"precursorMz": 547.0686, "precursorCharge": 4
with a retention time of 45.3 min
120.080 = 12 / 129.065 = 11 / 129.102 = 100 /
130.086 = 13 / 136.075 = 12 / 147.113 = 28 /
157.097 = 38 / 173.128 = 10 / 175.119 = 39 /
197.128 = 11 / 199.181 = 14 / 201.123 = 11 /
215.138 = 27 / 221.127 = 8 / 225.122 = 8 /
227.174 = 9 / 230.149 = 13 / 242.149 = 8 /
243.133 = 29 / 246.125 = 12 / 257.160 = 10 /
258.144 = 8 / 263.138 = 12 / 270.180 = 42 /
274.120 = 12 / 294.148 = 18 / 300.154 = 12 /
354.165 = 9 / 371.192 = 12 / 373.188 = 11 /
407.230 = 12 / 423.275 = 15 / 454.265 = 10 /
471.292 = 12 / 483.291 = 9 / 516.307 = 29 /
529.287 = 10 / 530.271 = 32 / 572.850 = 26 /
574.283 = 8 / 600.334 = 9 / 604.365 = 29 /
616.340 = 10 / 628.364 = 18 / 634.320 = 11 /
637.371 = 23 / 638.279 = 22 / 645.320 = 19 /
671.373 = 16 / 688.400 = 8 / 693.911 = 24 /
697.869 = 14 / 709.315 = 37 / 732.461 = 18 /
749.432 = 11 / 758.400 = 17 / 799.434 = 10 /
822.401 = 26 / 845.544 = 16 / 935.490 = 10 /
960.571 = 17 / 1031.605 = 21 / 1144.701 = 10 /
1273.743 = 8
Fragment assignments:
mz,ion
147.113,y1 +K
604.365,y5
732.461,y6 +K
845.544,y7 +I
423.275,y7++
960.571,y8 +D
1031.605,y9 +A
516.307,y9++
1144.701,y10 +L
572.850,y10++
1273.743,y11 +E
637.371,y11++
693.911,y12++ +L
230.149,b2 +TK
471.292,b4 +LQ
600.334,b5 +E
671.373,b6 +A
799.434,b7 +Q
129.102,y1-H2O
130.086,y1-NH3
258.144,y2-H2O
628.364,y11-H2O++
749.432,y13-NH3++
454.265,b4-NH3
300.154,internal-LAD
371.192,internal-LQE
Candidate sequences:
1. TKLQEAQLELADIKSKLEK (0.99)
Modified residues: none
Formula: C96H169N25O32
Monoisotopic mass: 2184.2365 Da
Precursor error: +4.0 ppm
Share of listed intensity explained: 45%
Bonds covered: 13 of 18
Neutral mass: 2184.245 Da

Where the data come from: Taxon: Homo sapiens. Conditions of this sample: clinical group: histologically normal; time: fetal; material: heart; extract: basic reversed-phase peptide fractionation; method: basic reversed-phase fractionation, LTQ Orbitrap Elite; fraction: 06. Digestion was done with trypsin. The fragments were produced by HCD.